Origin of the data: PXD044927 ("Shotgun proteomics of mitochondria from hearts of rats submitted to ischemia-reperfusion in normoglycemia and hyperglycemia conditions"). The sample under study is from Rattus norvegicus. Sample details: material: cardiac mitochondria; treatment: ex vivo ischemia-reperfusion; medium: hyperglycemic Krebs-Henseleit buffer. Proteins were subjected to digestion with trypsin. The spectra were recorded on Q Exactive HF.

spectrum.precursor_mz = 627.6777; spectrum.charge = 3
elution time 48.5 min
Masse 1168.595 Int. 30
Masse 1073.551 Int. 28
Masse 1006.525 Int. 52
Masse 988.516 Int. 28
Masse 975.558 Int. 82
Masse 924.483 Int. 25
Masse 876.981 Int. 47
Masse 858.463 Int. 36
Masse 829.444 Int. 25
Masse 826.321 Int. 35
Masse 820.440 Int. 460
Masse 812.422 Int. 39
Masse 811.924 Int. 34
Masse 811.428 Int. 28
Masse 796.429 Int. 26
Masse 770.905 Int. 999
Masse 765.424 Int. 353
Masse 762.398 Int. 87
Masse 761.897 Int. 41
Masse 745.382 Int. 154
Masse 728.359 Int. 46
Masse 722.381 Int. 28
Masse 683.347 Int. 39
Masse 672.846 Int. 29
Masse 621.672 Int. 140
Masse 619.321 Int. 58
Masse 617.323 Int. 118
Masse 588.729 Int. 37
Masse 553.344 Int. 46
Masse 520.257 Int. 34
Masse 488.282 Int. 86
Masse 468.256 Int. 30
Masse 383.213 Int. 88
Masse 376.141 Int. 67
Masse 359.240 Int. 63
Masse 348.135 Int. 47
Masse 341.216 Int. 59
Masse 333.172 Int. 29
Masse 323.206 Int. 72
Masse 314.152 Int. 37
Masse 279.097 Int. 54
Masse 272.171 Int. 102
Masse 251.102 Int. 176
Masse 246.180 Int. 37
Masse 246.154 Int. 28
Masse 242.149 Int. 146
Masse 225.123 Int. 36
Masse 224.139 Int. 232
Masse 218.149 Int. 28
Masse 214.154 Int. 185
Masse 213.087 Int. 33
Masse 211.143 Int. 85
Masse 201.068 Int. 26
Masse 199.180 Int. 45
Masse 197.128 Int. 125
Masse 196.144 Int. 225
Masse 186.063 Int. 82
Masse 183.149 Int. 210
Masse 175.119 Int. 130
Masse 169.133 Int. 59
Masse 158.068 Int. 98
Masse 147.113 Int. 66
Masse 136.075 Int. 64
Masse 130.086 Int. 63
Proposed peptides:
1) QLVPVRDQSLQEELAR - high, 99%
Formula: C80H137N25O27
Calculated monoisotopic mass: 1880.0116 Da
Precursor error: -0.2 ppm
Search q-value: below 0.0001
Source protein: Actinin alpha 2 (Actn2, A0A8I6ARF4)
Residues the ladder does not order: R6-D7, Q8-S9
Matched peaks: 169.13 [int VP-CO], 175.12 [y1], 197.13 [int VP], 214.15 [a2], 224.14 [b2-H2O], 225.12 [b2-NH3], 242.15 [b2], 246.15 [y2], 323.21 [b3-H2O], 341.22 [b3], 359.24 [y3], 468.26 [int PVRD], 488.28 [y4], 617.32 [y5], 621.67 [prec-H2O+++], 672.85 [y11++], 683.35 [int PVRDQS], 722.38 [y12++], 728.36 [y6-NH3], 745.38 [y6], 761.90 [b13++], 762.40 [y13-NH3++], 770.91 [y13++], 811.43 [y14-H2O++], 811.92 [y14-NH3++], 812.42 [y14-NH3++ isotope], 820.44 [y14++], 858.46 [y7], 876.98 [y15++], 1006.53 [b9-NH3], 1073.55 [y9]